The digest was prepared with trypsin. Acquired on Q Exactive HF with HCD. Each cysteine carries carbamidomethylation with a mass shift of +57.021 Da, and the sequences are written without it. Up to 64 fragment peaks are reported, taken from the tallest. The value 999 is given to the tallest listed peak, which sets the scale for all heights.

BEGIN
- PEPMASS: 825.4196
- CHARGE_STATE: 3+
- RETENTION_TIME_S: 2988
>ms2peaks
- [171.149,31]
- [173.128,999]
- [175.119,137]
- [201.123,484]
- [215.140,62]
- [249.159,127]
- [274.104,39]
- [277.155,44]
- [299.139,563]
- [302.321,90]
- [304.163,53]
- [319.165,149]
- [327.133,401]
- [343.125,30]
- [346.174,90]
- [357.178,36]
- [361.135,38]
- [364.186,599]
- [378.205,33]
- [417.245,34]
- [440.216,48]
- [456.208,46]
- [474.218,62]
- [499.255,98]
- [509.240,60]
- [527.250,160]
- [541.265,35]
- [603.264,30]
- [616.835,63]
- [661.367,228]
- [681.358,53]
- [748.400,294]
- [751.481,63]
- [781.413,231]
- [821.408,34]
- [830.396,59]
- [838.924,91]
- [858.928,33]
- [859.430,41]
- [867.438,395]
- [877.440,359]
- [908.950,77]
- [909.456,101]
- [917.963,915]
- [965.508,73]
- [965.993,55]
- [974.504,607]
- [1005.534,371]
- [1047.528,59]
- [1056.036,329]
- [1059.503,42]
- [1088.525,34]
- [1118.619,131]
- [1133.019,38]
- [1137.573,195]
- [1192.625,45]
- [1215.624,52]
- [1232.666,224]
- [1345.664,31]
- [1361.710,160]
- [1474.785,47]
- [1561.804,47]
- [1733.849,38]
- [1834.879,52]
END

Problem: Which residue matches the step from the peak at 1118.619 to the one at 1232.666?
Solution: Observed difference: 114.047. Matching residue: asparagine (N). Residue mass: 114.043.

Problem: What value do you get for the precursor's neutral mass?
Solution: Subtract 1.00728 from the m/z and multiply the result by 3: 2473.237 Da.

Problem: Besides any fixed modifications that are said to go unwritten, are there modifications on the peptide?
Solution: No reportable modification.

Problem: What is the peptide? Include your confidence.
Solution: SIYYITGDSLENLKESPFLER
How sure: 99%

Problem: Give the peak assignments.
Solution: 173.128 (a2), 175.119 (y1), 201.123 (b2), 215.140 (internal IT), 249.159 (internal IY-28), 274.104 (internal TGD), 277.155 (internal IY), 299.139 (internal YY-28), 304.163 (y2), 327.133 (internal YY), 346.174 (b3-18), 357.178 (internal LEN), 361.135 (internal TGDS), 364.186 (b3), 378.205 (internal YIT), 417.245 (y3), 440.216 (internal IYY), 499.255 (a4), 509.240 (b4-18), 527.250 (b4), 541.265 (internal YYIT), 616.835 (y10^2), 661.367 (y5), 681.358 (y11^2), 748.400 (y6), 781.413 (y13^2), 838.924 (y14^2), 858.928 (y15-17^2), 859.430 (y7-18), 867.438 (y15^2), 877.440 (y7), 908.950 (y16-18^2), 909.456 (y16-17^2), 917.963 (y16^2), 965.993 (y17-17^2), 974.504 (y17^2), 1005.534 (y8), 1047.528 (y18-17^2), 1056.036 (y18^2), 1118.619 (y9), 1137.573 (y19^2), 1232.666 (y10), 1361.710 (y11), 1474.785 (y12)

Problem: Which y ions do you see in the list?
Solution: y1, y2, y3, y5, y6, y7, y8, y9, y10, y11, y12, y13, y14, y15, y16, y17, y18 and y19.

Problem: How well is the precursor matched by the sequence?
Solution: The deviation from the calculated m/z of 825.4198 is -0.3 ppm.

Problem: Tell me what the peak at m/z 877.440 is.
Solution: The m/z 877.440 peak is y7, meaning the last 7 residues (ESPFLER), charge 1+.